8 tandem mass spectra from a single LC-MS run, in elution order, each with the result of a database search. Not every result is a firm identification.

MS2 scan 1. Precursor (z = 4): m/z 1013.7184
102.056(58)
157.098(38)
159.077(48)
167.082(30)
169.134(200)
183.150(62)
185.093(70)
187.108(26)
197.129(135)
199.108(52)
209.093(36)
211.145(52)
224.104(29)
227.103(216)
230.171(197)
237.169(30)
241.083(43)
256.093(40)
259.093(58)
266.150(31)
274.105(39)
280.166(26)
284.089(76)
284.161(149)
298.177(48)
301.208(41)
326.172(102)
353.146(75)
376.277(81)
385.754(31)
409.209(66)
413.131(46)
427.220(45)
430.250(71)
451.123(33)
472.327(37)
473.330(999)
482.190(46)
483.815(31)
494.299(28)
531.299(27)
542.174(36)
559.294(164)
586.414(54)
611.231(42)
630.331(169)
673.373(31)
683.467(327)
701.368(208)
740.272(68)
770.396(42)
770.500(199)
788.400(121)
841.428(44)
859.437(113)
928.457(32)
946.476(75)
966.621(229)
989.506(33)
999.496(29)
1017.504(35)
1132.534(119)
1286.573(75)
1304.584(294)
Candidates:
#1 [TMT6plex]-AEEAASASADGDPS[Phospho]GEEEEPEVTSSDTGAPVSPLPK[TMT6plex] 0.20
#2 [TMT6plex]-AEEAASASADGDPSGEEEEPEVTSS[Phospho]DTGAPVSPLPK[TMT6plex] 0.20
#3 [TMT6plex]-AEEAASASADGDPSGEEEEPEVTS[Phospho]SDTGAPVSPLPK[TMT6plex] 0.20
#4 [TMT6plex]-AEEAASASADGDPSGEEEEPEVTSSDT[Phospho]GAPVSPLPK[TMT6plex] 0.15
The site of the modification is ambiguous.
Peaks accounted for, taking the likeliest candidate:
102.056(58) [imm E]
157.098(38) [int(SP-CO)]
159.077(48) [int(AS)]
167.082(30) [int(SP-H2O)]
169.134(200) [int(PV-CO)]
183.150(62) [int(PL-CO)]
185.093(70) [int(SP)]
187.108(26) [int(VS)]
197.129(135) [int(PV)]
199.108(52) [int(EP-CO)]
209.093(36) [int(EP-H2O)]
211.145(52) [int(PL)]
224.104(29) [unassigned]
227.103(216) [int(EP)]
230.171(197) [intact tag]
237.169(30) [y2^2]
241.083(43) [int(EE-H2O)]
256.093(40) [int(SAD-H2O)]
259.093(58) [int(EE)]
266.150(31) [int(PVS-H2O)]
274.105(39) [int(SAD)]
280.166(26) [int(SPL-H2O)]
284.089(76) [unassigned]
284.161(149) [int(PVS)]
298.177(48) [int(SPL)]
301.208(41) [b1]
326.172(102) [int(PEV)]
353.146(75) [unassigned]
376.277(81) [y1]
385.754(31) [y5^2]
409.209(66) [unassigned]
413.131(46) [unassigned]
427.220(45) [int(PEVT)]
430.250(71) [b2]
451.123(33) [int(PS[Phospho]GE)]
472.327(37) [unassigned]
473.330(999) [y2]
482.190(46) [unassigned]
483.815(31) [y7^2]
494.299(28) [int(PVSPL)]
531.299(27) [a3]
542.174(36) [unassigned]
559.294(164) [b3]
586.414(54) [y3]
611.231(42) [unassigned]
630.331(169) [b4]
673.373(31) [a5]
683.467(327) [y4]
701.368(208) [b5]
740.272(68) [unassigned]
770.396(42) [b6-H2O]
770.500(199) [y5]
788.400(121) [b6]
841.428(44) [b7-H2O]
859.437(113) [b7]
928.457(32) [b8-H2O]
946.476(75) [b8]
966.621(229) [y7]
989.506(33) [a9]
999.496(29) [b9-H2O]
1017.504(35) [b9]
1132.534(119) [b10]
1286.573(75) [b12-H2O]
1304.584(294) [b12]

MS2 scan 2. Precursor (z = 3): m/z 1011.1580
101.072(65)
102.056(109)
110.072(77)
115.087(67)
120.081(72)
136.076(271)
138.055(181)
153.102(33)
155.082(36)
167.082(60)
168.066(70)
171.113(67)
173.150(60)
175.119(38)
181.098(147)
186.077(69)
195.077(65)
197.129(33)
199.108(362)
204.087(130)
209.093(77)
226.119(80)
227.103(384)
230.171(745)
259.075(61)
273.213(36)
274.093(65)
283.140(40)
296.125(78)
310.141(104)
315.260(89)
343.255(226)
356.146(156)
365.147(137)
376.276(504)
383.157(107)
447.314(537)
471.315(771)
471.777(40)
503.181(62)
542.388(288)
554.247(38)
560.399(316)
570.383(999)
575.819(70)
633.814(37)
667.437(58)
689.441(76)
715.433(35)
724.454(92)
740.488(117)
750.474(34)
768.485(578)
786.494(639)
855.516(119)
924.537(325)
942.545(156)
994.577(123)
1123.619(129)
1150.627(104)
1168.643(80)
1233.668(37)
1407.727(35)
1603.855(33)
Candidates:
#1 [TMT6plex]-LQVPTPEEM[Oxidation]SNLT[Phospho]PESS[Phospho]PELAK[TMT6plex] 0.80
#2 [TMT6plex]-LQVPTPEEM[Oxidation]S[Phospho]NLTPESS[Phospho]PELAK[TMT6plex] 0.15
The site of the modification is ambiguous.
Peaks accounted for, taking the likeliest candidate:
101.072(65) [imm Q]
102.056(109) [imm E]
110.072(77) [unassigned]
115.087(67) [unassigned]
120.081(72) [unassigned]
136.076(271) [unassigned]
138.055(181) [unassigned]
153.102(33) [unassigned]
155.082(36) [unassigned]
167.082(60) [unassigned]
168.066(70) [unassigned]
171.113(67) [int(PT-CO)]
173.150(60) [unassigned]
175.119(38) [unassigned]
181.098(147) [int(PT-H2O)]
186.077(69) [unassigned]
195.077(65) [unassigned]
197.129(33) [int(VP)]
199.108(362) [int(PT)]
204.087(130) [unassigned]
209.093(77) [int(PE-H2O)]
226.119(80) [unassigned]
227.103(384) [int(PE)]
230.171(745) [intact tag]
259.075(61) [unassigned]
273.213(36) [unassigned]
274.093(65) [unassigned]
283.140(40) [unassigned]
296.125(78) [unassigned]
310.141(104) [unassigned]
315.260(89) [a1]
343.255(226) [b1]
356.146(156) [int(PEE)]
365.147(137) [unassigned]
376.276(504) [y1]
383.157(107) [unassigned]
447.314(537) [y2]
471.315(771) [b2]
471.777(40) [y7-H3PO4^2]
503.181(62) [int(PEEM[Oxidation])]
542.388(288) [a3]
554.247(38) [int(PTPEE)]
560.399(316) [y3]
570.383(999) [b3]
575.819(70) [unassigned]
633.814(37) [y9^2]
667.437(58) [b4]
689.441(76) [y4]
715.433(35) [unassigned]
724.454(92) [unassigned]
740.488(117) [a5]
750.474(34) [b5-H2O]
768.485(578) [b5]
786.494(639) [y5]
855.516(119) [y6-H3PO4]
924.537(325) [unassigned]
942.545(156) [y7-H3PO4]
994.577(123) [b7]
1123.619(129) [b8]
1150.627(104) [unassigned]
1168.643(80) [y9-H3PO4]
1233.668(37) [unassigned]
1407.727(35) [b11-CH4SO]
1603.855(33) [unassigned]

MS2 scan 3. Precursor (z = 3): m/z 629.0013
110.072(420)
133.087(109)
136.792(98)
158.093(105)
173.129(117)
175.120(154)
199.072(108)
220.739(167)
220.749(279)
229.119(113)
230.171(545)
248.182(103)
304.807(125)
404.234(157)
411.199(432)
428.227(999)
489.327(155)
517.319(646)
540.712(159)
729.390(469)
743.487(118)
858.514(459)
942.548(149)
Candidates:
#1 [TMT6plex]-SSLLLDTVTSIPSS[Phospho]R 0.55
#2 [TMT6plex]-SSLLLDTVTSIPS[Phospho]SR 0.40
The site of the modification is ambiguous.
Peaks accounted for, taking the likeliest candidate:
110.072(420) [unassigned]
133.087(109) [unassigned]
136.792(98) [unassigned]
158.093(105) [y1-NH3]
173.129(117) [unassigned]
175.120(154) [y1]
199.072(108) [unassigned]
220.739(167) [unassigned]
220.749(279) [unassigned]
229.119(113) [int(LD)]
230.171(545) [intact tag]
248.182(103) [unassigned]
304.807(125) [unassigned]
404.234(157) [b2]
411.199(432) [unassigned]
428.227(999) [y4-H3PO4]
489.327(155) [a3]
517.319(646) [b3]
540.712(159) [unassigned]
729.390(469) [y7-H3PO4]
743.487(118) [b5]
858.514(459) [b6]
942.548(149) [unassigned]

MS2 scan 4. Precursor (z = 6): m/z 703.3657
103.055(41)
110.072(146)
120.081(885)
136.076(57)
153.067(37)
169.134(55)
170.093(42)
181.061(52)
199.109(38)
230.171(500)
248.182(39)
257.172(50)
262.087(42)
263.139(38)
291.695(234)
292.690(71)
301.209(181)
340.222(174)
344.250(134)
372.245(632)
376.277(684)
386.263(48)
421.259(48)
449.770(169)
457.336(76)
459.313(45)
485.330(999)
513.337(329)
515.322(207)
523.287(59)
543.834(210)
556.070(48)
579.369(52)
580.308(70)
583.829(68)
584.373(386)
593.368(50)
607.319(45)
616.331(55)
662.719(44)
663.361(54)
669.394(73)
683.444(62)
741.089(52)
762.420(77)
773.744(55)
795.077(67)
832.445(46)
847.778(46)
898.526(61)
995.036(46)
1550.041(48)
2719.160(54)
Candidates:
#1 [TMT6plex]-AAIPPPVYEEPDRPRS[Phospho]PTGPSNSFLANM[Oxidation]GGTVAHK[TMT6plex] 0.45
#2 [TMT6plex]-AAIPPPVY[Phospho]EEPDRPRSPTGPSNSFLANM[Oxidation]GGTVAHK[TMT6plex] 0.15
#3 [TMT6plex]-AAIPPPVYEEPDRPRSPTGPSNS[Phospho]FLANM[Oxidation]GGTVAHK[TMT6plex] 0.10
#4 [TMT6plex]-AAIPPPVYEEPDRPRSPTGPS[Phospho]NSFLANM[Oxidation]GGTVAHK[TMT6plex] 0.10
The site of the modification is ambiguous.
Peaks accounted for, taking the likeliest candidate:
103.055(41) [unassigned]
110.072(146) [imm H]
120.081(885) [imm F]
136.076(57) [imm Y]
153.067(37) [unassigned]
169.134(55) [unassigned]
170.093(42) [unassigned]
181.061(52) [unassigned]
199.109(38) [int(PT)]
230.171(500) [intact tag]
248.182(39) [unassigned]
257.172(50) [y2^2]
262.087(42) [int(NM[Oxidation])]
263.139(38) [int(VY)]
291.695(234) [unassigned]
292.690(71) [y3^2]
301.209(181) [b1]
340.222(174) [unassigned]
344.250(134) [a2]
372.245(632) [b2]
376.277(684) [y1]
386.263(48) [unassigned]
421.259(48) [y6^2]
449.770(169) [y7^2]
457.336(76) [a3]
459.313(45) [unassigned]
485.330(999) [b3]
513.337(329) [y2]
515.322(207) [unassigned]
523.287(59) [y8^2]
543.834(210) [unassigned]
556.070(48) [unassigned]
579.369(52) [unassigned]
580.308(70) [y9^2]
583.829(68) [unassigned]
584.373(386) [y3]
593.368(50) [unassigned]
607.319(45) [y10-NH3^2]
616.331(55) [unassigned]
662.719(44) [unassigned]
663.361(54) [y11-H2O^2]
669.394(73) [unassigned]
683.444(62) [y4]
741.089(52) [unassigned]
762.420(77) [unassigned]
773.744(55) [unassigned]
795.077(67) [unassigned]
832.445(46) [unassigned]
847.778(46) [unassigned]
898.526(61) [y7]
995.036(46) [unassigned]
1550.041(48) [unassigned]
2719.160(54) [unassigned]

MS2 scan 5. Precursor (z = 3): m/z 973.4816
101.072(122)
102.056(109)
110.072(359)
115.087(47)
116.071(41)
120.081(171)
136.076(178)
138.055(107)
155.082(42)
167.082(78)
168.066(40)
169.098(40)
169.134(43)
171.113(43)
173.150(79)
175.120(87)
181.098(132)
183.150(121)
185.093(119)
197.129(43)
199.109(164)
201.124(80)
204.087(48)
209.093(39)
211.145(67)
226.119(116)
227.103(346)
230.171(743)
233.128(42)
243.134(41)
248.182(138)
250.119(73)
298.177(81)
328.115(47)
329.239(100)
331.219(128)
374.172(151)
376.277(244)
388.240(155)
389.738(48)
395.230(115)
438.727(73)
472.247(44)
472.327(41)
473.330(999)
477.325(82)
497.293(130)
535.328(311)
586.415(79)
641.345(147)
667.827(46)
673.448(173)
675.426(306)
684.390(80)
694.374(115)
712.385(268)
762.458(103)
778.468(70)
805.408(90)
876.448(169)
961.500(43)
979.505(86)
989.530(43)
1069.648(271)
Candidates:
#1 [TMT6plex]-SAPSS[Phospho]APST[Phospho]PLSTDAPEFLSIPK[TMT6plex] 0.35
#2 [TMT6plex]-SAPS[Phospho]SAPST[Phospho]PLSTDAPEFLSIPK[TMT6plex] 0.15
#3 [TMT6plex]-SAPSS[Phospho]APS[Phospho]TPLSTDAPEFLSIPK[TMT6plex] 0.10
#4 [TMT6plex]-SAPSSAPS[Phospho]T[Phospho]PLSTDAPEFLSIPK[TMT6plex] 0.10
The site of the modification is ambiguous.
Peaks accounted for, taking the likeliest candidate:
101.072(122) [unassigned]
102.056(109) [imm E]
110.072(359) [unassigned]
115.087(47) [unassigned]
116.071(41) [unassigned]
120.081(171) [imm F]
136.076(178) [unassigned]
138.055(107) [unassigned]
155.082(42) [unassigned]
167.082(78) [unassigned]
168.066(40) [unassigned]
169.098(40) [unassigned]
169.134(43) [unassigned]
171.113(43) [unassigned]
173.150(79) [unassigned]
175.120(87) [unassigned]
181.098(132) [unassigned]
183.150(121) [unassigned]
185.093(119) [unassigned]
197.129(43) [unassigned]
199.109(164) [unassigned]
201.124(80) [unassigned]
204.087(48) [unassigned]
209.093(39) [unassigned]
211.145(67) [unassigned]
226.119(116) [unassigned]
227.103(346) [unassigned]
230.171(743) [intact tag]
233.128(42) [unassigned]
243.134(41) [unassigned]
248.182(138) [unassigned]
250.119(73) [unassigned]
298.177(81) [int(PLS)]
328.115(47) [unassigned]
329.239(100) [unassigned]
331.219(128) [unassigned]
374.172(151) [int(PEF)]
376.277(244) [y1]
388.240(155) [b2]
389.738(48) [unassigned]
395.230(115) [unassigned]
438.727(73) [unassigned]
472.247(44) [unassigned]
472.327(41) [unassigned]
473.330(999) [y2]
477.325(82) [unassigned]
497.293(130) [unassigned]
535.328(311) [unassigned]
586.415(79) [y3]
641.345(147) [b5-H3PO4]
667.827(46) [unassigned]
673.448(173) [y4]
675.426(306) [unassigned]
684.390(80) [unassigned]
694.374(115) [unassigned]
712.385(268) [b6-H3PO4]
762.458(103) [unassigned]
778.468(70) [unassigned]
805.408(90) [unassigned]
876.448(169) [unassigned]
961.500(43) [unassigned]
979.505(86) [unassigned]
989.530(43) [unassigned]
1069.648(271) [unassigned]

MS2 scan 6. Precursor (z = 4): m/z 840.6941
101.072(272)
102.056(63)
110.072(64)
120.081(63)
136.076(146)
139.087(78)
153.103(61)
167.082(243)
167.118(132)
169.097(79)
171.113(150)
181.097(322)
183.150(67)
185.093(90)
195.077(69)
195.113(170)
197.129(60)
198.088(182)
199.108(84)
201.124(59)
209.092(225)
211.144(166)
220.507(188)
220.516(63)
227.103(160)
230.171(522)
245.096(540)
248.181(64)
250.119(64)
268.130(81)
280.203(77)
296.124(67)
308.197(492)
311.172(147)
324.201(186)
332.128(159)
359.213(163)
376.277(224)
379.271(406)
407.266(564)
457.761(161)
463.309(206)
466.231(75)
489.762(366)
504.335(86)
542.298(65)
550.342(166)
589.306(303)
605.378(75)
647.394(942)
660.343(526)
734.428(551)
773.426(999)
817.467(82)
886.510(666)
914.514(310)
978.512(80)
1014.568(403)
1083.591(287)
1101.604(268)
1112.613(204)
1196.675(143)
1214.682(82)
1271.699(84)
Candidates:
#1 [TMT6plex]-ETEALLQSIGIS[Phospho]PEPPLVPTPM[Oxidation]SPSSK[TMT6plex] 0.80
#2 [TMT6plex]-ETEALLQSIGISPEPPLVPT[Phospho]PM[Oxidation]SPSSK[TMT6plex] 0.15
The site of the modification is ambiguous.
Peaks accounted for, taking the likeliest candidate:
101.072(272) [imm Q]
102.056(63) [imm E]
110.072(64) [unassigned]
120.081(63) [unassigned]
136.076(146) [unassigned]
139.087(78) [unassigned]
153.103(61) [unassigned]
167.082(243) [int(SP-H2O)]
167.118(132) [int(PP-CO)]
169.097(79) [unassigned]
171.113(150) [int(IG)]
181.097(322) [int(PT-H2O)]
183.150(67) [int(PL-CO)]
185.093(90) [int(SP)]
195.077(69) [unassigned]
195.113(170) [int(PP)]
197.129(60) [int(VP)]
198.088(182) [unassigned]
199.108(84) [int(PT)]
201.124(59) [int(SI)]
209.092(225) [int(PE-H2O)]
211.144(166) [int(PL)]
220.507(188) [unassigned]
220.516(63) [unassigned]
227.103(160) [int(PE)]
230.171(522) [intact tag]
245.096(540) [int(PM[Oxidation])]
248.181(64) [unassigned]
250.119(64) [unassigned]
268.130(81) [unassigned]
280.203(77) [unassigned]
296.124(67) [unassigned]
308.197(492) [int(PPL)]
311.172(147) [unassigned]
324.201(186) [y4^2]
332.128(159) [int(PM[Oxidation]S)]
359.213(163) [b1]
376.277(224) [y1]
379.271(406) [unassigned]
407.266(564) [int(PPLV)]
457.761(161) [y7-CH4SO^2]
463.309(206) [y2]
466.231(75) [unassigned]
489.762(366) [y7^2]
504.335(86) [unassigned]
542.298(65) [unassigned]
550.342(166) [y3]
589.306(303) [b3]
605.378(75) [unassigned]
647.394(942) [y4]
660.343(526) [b4]
734.428(551) [y5]
773.426(999) [b5]
817.467(82) [y6-CH4SO]
886.510(666) [b6]
914.514(310) [y7-CH4SO]
978.512(80) [y7]
1014.568(403) [b7]
1083.591(287) [b8-H2O]
1101.604(268) [b8]
1112.613(204) [y9-CH4SO]
1196.675(143) [b9-H2O]
1214.682(82) [b9]
1271.699(84) [b10]

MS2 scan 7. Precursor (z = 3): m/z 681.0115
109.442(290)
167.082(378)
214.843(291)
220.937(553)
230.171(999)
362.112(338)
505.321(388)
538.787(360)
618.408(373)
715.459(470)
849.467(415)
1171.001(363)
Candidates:
#1 [TMT6plex]-SPSLS[Phospho]PSPPS[Phospho]PIEK[TMT6plex] 0.50
#2 [TMT6plex]-SPSLS[Phospho]PS[Phospho]PPSPIEK[TMT6plex] 0.15
#3 [TMT6plex]-SPSLSPS[Phospho]PPS[Phospho]PIEK[TMT6plex] 0.05
The site of the modification is ambiguous.
Peaks accounted for, taking the likeliest candidate:
109.442(290) [unassigned]
167.082(378) [unassigned]
214.843(291) [unassigned]
220.937(553) [unassigned]
230.171(999) [intact tag]
362.112(338) [int(PPS[Phospho])]
505.321(388) [y2]
538.787(360) [y7^2]
618.408(373) [y3]
715.459(470) [y4]
849.467(415) [unassigned]
1171.001(363) [unassigned]

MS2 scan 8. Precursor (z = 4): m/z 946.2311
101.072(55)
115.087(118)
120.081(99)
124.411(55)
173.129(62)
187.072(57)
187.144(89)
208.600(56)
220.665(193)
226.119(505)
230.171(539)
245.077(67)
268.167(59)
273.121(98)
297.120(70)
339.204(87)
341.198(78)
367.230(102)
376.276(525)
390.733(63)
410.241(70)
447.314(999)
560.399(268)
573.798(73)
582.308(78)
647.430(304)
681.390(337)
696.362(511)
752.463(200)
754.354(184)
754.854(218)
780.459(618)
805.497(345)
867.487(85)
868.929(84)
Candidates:
#1 [TMT6plex]-HLSNVSSTGS[Phospho]IDMVDSPQLATLADEVSASLAK[TMT6plex] 0.30
#2 [TMT6plex]-HLSNVSS[Phospho]TGSIDMVDSPQLATLADEVSASLAK[TMT6plex] 0.30
#3 [TMT6plex]-HLSNVSST[Phospho]GSIDMVDSPQLATLADEVSASLAK[TMT6plex] 0.20
#4 [TMT6plex]-HLSNVSSTGSIDMVDS[Phospho]PQLATLADEVSASLAK[TMT6plex] 0.05
The site of the modification is ambiguous.
Peaks accounted for, taking the likeliest candidate:
101.072(55) [imm Q]
115.087(118) [unassigned]
120.081(99) [unassigned]
124.411(55) [unassigned]
173.129(62) [unassigned]
187.072(57) [int(AD)]
187.144(89) [unassigned]
208.600(56) [unassigned]
220.665(193) [unassigned]
226.119(505) [int(PQ)]
230.171(539) [intact tag]
245.077(67) [int(DE)]
268.167(59) [unassigned]
273.121(98) [unassigned]
297.120(70) [unassigned]
339.204(87) [int(PQL)]
341.198(78) [b4^2]
367.230(102) [b1]
376.276(525) [y1]
390.733(63) [b5^2]
410.241(70) [int(PQLA)]
447.314(999) [y2]
560.399(268) [y3]
573.798(73) [unassigned]
582.308(78) [unassigned]
647.430(304) [y4]
681.390(337) [b4]
696.362(511) [unassigned]
752.463(200) [a5]
754.354(184) [b12^2]
754.854(218) [b12^2 iso1]
780.459(618) [b5]
805.497(345) [y6]
867.487(85) [b6]
868.929(84) [unassigned]

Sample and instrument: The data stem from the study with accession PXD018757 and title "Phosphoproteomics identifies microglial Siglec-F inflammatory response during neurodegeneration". The sample analysed here came from Mus musculus. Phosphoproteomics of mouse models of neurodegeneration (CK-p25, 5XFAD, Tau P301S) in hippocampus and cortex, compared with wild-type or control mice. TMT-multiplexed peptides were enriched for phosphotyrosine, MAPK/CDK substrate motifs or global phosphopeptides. The enzyme used for digestion was trypsin. The method of fragmentation was HCD.